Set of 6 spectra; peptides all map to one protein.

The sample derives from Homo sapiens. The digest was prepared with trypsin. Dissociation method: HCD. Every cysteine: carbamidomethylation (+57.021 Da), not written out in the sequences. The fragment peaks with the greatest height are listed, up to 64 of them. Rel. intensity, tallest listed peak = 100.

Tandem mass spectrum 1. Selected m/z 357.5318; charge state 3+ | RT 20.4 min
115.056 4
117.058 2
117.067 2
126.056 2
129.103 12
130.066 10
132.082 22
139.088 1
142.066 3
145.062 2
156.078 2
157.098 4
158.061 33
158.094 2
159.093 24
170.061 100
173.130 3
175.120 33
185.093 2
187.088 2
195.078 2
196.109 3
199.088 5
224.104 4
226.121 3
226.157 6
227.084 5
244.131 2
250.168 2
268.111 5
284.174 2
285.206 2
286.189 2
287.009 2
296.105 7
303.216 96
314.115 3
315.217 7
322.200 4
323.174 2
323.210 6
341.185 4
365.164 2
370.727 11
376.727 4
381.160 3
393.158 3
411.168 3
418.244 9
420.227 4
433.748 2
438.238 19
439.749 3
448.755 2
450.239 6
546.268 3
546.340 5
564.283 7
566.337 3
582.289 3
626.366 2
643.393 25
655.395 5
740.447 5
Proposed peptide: WGSPPKDKR (99%)
Peaks accounted for: 158.094 = y1-NH3, 159.093 = immonium W, 175.120 = y1, 285.206 = y2-H2O, 286.189 = y2-NH3, 303.216 = y2, 322.200 = y5(2+), 323.210 = internal PPK, 341.185 = internal PKD, 370.727 = y6(2+), 418.244 = y3, 433.748 = y8-H2O(2+), 438.238 = internal PPKD, 546.340 = y4, 566.337 = internal PPKDK, 626.366 = y5-NH3, 643.393 = y5, 740.447 = y6

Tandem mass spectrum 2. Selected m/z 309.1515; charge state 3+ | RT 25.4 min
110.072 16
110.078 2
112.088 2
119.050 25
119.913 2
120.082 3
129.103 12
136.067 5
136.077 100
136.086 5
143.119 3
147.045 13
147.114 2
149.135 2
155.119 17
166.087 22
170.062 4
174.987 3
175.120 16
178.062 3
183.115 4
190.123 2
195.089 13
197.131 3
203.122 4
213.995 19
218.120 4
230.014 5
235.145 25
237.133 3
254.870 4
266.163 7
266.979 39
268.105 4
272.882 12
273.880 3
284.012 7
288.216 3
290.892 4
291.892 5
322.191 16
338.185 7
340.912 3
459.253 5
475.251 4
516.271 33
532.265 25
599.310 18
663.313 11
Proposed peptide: YVM[Oxidation]GHFR (99%)
Peaks accounted for: 110.072 = immonium H, 112.088 = immonium R-NH3, 120.082 = immonium F, 136.077 = immonium Y, 175.120 = y1, 195.089 = internal GH, 235.145 = a2, 322.191 = y2, 459.253 = y3, 516.271 = y4, 599.310 = y5-CH4SO, 663.313 = y5

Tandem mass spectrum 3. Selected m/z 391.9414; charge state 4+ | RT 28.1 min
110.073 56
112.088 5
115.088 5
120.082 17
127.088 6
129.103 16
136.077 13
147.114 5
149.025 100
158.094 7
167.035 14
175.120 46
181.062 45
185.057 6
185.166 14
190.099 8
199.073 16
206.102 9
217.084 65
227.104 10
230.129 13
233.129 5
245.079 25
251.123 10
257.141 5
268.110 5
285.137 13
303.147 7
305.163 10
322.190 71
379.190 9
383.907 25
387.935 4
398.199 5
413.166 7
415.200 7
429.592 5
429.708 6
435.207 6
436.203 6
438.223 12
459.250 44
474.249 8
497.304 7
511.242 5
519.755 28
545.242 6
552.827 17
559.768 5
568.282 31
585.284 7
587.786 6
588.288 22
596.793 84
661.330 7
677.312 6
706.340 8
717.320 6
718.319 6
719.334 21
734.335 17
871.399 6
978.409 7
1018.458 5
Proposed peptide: KDEGPYRMEHFR (99%)
Peaks accounted for: 110.073 = immonium H, 112.088 = immonium R-NH3, 120.082 = immonium F, 136.077 = immonium Y, 158.094 = y1-NH3, 175.120 = y1, 217.084 = internal DE-CO, 227.104 = b2-NH3, 230.129 = y3(2+), 245.079 = internal DE, 257.141 = internal HF-CO, 285.137 = internal HF, 305.163 = y2-NH3, 322.190 = y2, 379.190 = y8(3+), 398.199 = y9(3+), 413.166 = b4-NH3, 415.200 = b7-NH3(2+), 429.708 = y6-NH3(2+), 438.223 = y6(2+), 459.250 = y3, 474.249 = internal GPYR, 511.242 = y7-NH3(2+), 519.755 = y7(2+), 545.242 = b9-NH3(2+), 559.768 = y8-NH3(2+), 568.282 = y8(2+), 587.786 = y9-H2O(2+), 588.288 = y4, 596.793 = y9(2+), 677.312 = internal PYRME, 719.334 = y5

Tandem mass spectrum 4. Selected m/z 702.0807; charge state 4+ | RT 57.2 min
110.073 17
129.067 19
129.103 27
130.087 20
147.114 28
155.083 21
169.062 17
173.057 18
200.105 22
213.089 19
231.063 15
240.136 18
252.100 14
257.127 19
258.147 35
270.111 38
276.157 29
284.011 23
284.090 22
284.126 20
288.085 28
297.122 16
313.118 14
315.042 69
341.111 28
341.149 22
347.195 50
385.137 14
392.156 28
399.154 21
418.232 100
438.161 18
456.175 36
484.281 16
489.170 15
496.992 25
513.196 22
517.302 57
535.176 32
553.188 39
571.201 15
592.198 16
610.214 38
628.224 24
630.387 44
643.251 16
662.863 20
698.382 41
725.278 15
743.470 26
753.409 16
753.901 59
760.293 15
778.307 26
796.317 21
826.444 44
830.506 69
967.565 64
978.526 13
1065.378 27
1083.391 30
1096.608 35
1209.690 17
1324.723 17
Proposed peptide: EGDGPDGPADDGAGAQADLEHSLLVAAEK (99%)
Peaks accounted for: 110.073 = immonium H, 129.067 = internal GA, 129.103 = y1-H2O, 130.087 = y1-NH3, 147.114 = y1, 155.083 = internal GP, 169.062 = b2-H2O, 173.057 = internal GD, 200.105 = internal AQ, 213.089 = internal PD, 231.063 = internal DD, 257.127 = internal GAQ, 258.147 = y2-H2O, 270.111 = internal DGP, 276.157 = y2, 284.090 = b3-H2O, 284.126 = internal PAD, 288.085 = internal DDG, 341.111 = b4-H2O, 341.149 = internal DGPA, 347.195 = y3, 385.137 = internal DGPD, 399.154 = internal PADD, 418.232 = y4, 438.161 = b5-H2O, 456.175 = b5, 484.281 = y9(2+), 517.302 = y5, 553.188 = b6-H2O, 571.201 = b6, 610.214 = b7-H2O, 628.224 = b7, 630.387 = y6, 662.863 = y12(2+), 698.382 = y13(2+), 725.278 = b8, 743.470 = y7, 753.409 = y14-H2O(2+), 753.901 = y14-NH3(2+), 778.307 = b9-H2O, 796.317 = b9, 826.444 = y16(2+), 830.506 = y8, 967.565 = y9, 1065.378 = b12-H2O, 1083.391 = b12, 1096.608 = y10, 1209.690 = y11, 1324.723 = y12

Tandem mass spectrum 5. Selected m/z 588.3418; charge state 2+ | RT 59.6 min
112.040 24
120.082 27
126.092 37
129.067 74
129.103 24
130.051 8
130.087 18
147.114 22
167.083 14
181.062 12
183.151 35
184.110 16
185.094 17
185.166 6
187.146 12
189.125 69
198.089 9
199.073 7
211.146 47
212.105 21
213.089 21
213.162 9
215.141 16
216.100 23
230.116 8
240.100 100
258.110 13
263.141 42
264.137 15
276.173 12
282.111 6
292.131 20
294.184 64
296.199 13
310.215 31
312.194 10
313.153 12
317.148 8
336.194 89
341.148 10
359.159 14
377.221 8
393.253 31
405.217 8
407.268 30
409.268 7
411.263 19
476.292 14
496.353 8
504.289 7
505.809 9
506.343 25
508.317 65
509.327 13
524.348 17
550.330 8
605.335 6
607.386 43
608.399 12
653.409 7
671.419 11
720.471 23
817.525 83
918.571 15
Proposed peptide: [Acetyl]-SQTPLVTLFK (99%)
Peaks accounted for: 120.082 = immonium F, 129.103 = y1-H2O, 130.051 = b1, 130.087 = y1-NH3, 147.114 = y1, 230.116 = a2, 240.100 = b2-H2O, 258.110 = b2, 276.173 = y2-H2O, 294.184 = y2, 310.215 = internal PLV, 312.194 = internal TPL, 341.148 = b3-H2O, 359.159 = b3, 407.268 = y3, 409.268 = y7(2+), 411.263 = internal TPLV, 508.317 = y4, 524.348 = internal PLVTL, 607.386 = y5, 671.419 = internal PLVTLF, 720.471 = y6, 817.525 = y7, 918.571 = y8

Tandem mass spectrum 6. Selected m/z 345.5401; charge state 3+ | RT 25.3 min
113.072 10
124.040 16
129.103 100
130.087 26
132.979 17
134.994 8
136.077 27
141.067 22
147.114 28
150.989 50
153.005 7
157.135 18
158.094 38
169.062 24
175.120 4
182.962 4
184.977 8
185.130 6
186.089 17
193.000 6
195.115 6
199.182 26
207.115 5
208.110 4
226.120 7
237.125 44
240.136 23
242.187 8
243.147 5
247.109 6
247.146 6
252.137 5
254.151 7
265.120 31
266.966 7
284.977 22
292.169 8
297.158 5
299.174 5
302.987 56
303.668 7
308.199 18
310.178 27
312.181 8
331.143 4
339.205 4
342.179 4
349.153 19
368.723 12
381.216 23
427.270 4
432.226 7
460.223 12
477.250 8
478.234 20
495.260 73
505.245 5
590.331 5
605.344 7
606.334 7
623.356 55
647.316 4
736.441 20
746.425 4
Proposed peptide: NAIIKNAYK (99%)
Peaks accounted for: 129.103 = y1-H2O, 130.087 = y1-NH3, 136.077 = immonium Y, 147.114 = y1, 158.094 = a2, 169.062 = b2-NH3, 186.089 = b2, 292.169 = y2-H2O, 299.174 = b3, 303.668 = y5-NH3(2+), 310.178 = y2, 312.181 = y5(2+), 349.153 = internal NAY, 368.723 = y6(2+), 381.216 = y3, 427.270 = internal IKNA, 477.250 = y4-H2O, 478.234 = y4-NH3, 495.260 = y4, 606.334 = y5-NH3, 623.356 = y5, 736.441 = y6

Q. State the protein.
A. Pro-opiomelanocortin (POMC, P01189).

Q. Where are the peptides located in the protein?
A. YVMGHFR (77-83), EGDGPDGPADDGAGAQADLEHSLLVAAEK (187-215), KDEGPYRMEHFR (216-227), WGSPPKDKR (228-236), SQTPLVTLFK (246-255), NAIIKNAYK (256-264).

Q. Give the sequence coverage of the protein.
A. Coverage: 76 of 267 residues, 28%.